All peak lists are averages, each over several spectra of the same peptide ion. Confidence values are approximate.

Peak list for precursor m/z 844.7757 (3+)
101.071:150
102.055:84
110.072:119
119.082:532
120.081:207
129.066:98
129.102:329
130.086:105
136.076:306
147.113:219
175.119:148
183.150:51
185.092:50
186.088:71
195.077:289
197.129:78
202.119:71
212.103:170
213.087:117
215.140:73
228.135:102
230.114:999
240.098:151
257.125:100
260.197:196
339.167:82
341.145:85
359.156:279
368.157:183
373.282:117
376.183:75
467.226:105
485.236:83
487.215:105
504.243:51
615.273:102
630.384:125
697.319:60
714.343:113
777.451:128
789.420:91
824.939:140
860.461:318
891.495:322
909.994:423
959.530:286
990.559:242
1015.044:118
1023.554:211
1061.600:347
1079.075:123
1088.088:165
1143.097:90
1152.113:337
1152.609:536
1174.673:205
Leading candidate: TQEQQVVAAC[Carbamidomethyl]DKLAVNFGAEILK (0.99)
Modified residues: carbamidomethylation on C10
Intensity explained: 76%
Cleavages seen: 17 of 22
Protein: Transaldolase A (talA, P0A867)
Species: Escherichia coli
Residues the ladder does not order: T1-Q2, C10-K12, G18-E20
Peak assignments:
101.071  Imm-Q
102.055  Imm-E
120.081  Imm-F
129.066  GA internal
129.102  y1-H2O
130.086  y1-NH3
147.113  y1
202.119  a2
212.103  b2-H2O
213.087  b2-NH3
228.135  QV internal
230.114  b2
257.125  QQ internal
260.197  y2
341.145  b3-H2O
359.156  b3
373.282  y3
485.236  EQQV internal
487.215  b4
615.273  b5
630.384  y6
697.319  b6-NH3
714.343  b6
777.451  y7
789.420  y14^2
824.939  y15^2
860.461  y16^2
891.495  y8
909.994  y17^2
959.530  y18^2
990.559  y9
1015.044  y19-NH3^2
1023.554  y19^2
1061.600  y10
1079.075  y20-NH3^2
1143.097  y21-H2O^2
1152.113  y21^2
1152.609  y21^2 M+1
1174.673  y11

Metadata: Sample origin: Escherichia coli. Fragmented using HCD.